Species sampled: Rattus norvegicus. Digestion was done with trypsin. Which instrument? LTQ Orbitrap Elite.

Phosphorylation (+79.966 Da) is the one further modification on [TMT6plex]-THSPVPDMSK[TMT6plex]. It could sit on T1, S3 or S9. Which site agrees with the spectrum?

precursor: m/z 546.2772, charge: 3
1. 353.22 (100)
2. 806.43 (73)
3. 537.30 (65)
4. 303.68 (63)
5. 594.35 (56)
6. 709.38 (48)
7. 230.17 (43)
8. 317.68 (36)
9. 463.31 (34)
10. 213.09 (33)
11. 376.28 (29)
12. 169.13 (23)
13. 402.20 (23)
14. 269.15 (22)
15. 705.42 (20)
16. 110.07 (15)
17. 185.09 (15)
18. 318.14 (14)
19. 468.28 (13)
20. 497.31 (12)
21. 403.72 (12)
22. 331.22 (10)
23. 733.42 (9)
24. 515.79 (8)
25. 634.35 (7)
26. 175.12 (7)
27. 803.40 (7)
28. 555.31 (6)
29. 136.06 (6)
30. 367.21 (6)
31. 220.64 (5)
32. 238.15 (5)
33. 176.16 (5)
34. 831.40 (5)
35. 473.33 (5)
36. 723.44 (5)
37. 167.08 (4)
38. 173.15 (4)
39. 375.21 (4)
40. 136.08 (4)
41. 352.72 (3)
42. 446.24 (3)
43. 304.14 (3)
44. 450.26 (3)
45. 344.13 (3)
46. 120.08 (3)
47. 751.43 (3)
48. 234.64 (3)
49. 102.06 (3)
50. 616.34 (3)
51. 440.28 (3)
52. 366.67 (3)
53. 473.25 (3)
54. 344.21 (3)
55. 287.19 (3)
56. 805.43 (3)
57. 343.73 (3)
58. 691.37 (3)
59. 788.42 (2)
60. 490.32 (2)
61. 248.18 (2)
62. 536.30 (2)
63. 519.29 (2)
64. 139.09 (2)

S3 is the site: [TMT6plex]-THS[Phospho]PVPDMSK[TMT6plex]. The evidence from b2++ at 234.64, b1 at 331.22 and b2 at 468.28 fits S3 and not T1. The assignment to S3 agrees with y3 at 594.35, y4 at 709.38 and y5 at 806.43, while the assignment to S9 does not.

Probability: 0.99
What each peak is:
m/z 806.43: y5
m/z 537.30: b3-H3PO4
m/z 594.35: y3
m/z 709.38: y4
m/z 230.17: cleaved tag
m/z 317.68: b4-H3PO4++
m/z 463.31: y2
m/z 213.09: int. PD
m/z 376.28: y1
m/z 269.15: b3-H3PO4++
m/z 110.07: immonium H
m/z 185.09: int. PD-CO
m/z 318.14: b3++
m/z 468.28: b2
m/z 403.72: y5++
m/z 331.22: b1
m/z 733.42: b5-H3PO4
m/z 634.35: b4-H3PO4
m/z 803.40: a5
m/z 367.21: b5-H3PO4++
m/z 831.40: b5
m/z 450.26: b2-H2O
m/z 344.13: int. PDM
m/z 234.64: b2++
m/z 440.28: a2
m/z 366.67: b4++
m/z 473.25: b7-H3PO4++
m/z 691.37: y4-H2O
m/z 788.42: y5-H2O